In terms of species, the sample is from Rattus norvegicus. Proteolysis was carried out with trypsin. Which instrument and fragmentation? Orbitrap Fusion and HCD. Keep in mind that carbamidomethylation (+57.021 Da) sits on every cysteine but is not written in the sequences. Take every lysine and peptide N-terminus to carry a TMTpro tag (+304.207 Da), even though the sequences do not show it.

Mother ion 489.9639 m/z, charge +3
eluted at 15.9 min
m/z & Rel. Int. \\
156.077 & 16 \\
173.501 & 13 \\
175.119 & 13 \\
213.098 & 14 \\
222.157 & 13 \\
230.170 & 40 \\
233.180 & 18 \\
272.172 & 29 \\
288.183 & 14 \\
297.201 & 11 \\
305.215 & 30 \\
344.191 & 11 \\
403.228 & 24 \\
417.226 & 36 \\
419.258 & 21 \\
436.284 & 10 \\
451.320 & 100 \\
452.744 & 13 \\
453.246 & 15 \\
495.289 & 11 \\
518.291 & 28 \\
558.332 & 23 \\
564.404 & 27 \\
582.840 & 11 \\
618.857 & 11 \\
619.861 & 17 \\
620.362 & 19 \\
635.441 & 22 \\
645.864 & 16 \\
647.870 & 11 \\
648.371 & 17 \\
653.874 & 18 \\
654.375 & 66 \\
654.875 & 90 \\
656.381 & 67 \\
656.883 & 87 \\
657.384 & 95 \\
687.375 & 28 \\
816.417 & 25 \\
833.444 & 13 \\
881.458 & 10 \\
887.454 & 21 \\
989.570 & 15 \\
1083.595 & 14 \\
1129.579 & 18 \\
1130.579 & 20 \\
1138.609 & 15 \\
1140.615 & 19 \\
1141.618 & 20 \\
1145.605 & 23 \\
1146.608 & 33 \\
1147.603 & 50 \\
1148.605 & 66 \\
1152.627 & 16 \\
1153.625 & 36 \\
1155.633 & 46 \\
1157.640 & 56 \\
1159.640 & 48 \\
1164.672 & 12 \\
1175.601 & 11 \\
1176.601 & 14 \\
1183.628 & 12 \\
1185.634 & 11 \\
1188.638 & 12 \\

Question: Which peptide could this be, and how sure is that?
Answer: NREEAIK
P(correct): 0.99
Could also be: none

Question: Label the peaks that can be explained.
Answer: 451.320 [y1 +K], 564.404 [y2 +I], 635.441 [y3 +A], 419.258 [b1 +N], 288.183 [b2²⁺ +R], 833.444 [b4 +EE], 417.226 [b4²⁺], 452.744 [b5²⁺ +A], 558.332 [b2-NH3], 687.375 [b3-NH3], 344.191 [b3-NH3²⁺], 816.417 [b4-NH3], 887.454 [b5-NH3], 305.215 [intact tag], 453.246 [b5²⁺ M+1]